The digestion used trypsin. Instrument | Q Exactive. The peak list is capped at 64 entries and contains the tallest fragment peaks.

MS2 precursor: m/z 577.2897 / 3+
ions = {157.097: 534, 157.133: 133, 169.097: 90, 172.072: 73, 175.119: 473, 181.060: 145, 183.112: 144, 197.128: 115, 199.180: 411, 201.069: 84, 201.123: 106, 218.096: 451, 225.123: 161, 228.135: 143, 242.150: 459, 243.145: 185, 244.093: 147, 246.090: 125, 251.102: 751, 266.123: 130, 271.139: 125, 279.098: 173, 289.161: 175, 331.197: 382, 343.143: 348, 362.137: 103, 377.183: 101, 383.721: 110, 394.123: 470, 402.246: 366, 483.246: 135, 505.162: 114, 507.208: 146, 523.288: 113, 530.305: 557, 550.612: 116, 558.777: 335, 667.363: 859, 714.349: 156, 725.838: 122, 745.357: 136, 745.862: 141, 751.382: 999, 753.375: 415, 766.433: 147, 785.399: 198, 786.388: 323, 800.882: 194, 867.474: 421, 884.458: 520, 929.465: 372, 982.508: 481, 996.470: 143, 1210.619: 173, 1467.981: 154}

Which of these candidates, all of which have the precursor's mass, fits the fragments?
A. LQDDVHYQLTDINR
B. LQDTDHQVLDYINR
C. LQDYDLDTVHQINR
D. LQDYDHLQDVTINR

C, peptide LQDYDLDTVHQINR. Matched ions (b and y): 4 for A, 4 for B, 11 for C and 5 for D.

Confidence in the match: 99%
Explained peaks: 667.363 y5, 530.305 y4, 982.508 y8, 175.119 y1, 394.123 int DYD, 242.150 b2, 867.474 y7, 402.246 y3, 289.161 y2, 1210.619 y10, 225.123 b2-NH3, 766.433 y6, 507.208 int DYDL, 483.246 y8-NH3++, 383.721 y6++